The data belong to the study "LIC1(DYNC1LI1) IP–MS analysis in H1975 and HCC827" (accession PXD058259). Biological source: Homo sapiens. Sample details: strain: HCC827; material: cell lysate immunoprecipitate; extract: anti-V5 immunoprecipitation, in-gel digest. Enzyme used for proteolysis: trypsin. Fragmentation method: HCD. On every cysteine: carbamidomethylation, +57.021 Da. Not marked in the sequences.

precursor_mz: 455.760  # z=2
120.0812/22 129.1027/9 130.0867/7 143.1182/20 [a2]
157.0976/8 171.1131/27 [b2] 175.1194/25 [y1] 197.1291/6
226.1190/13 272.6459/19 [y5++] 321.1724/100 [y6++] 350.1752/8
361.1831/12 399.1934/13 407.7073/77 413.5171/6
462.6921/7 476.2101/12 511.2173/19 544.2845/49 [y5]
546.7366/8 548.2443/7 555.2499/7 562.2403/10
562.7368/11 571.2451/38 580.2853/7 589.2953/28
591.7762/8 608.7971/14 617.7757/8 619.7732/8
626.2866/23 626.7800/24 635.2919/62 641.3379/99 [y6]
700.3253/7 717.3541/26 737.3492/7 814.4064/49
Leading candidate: GLVPPNASR - likely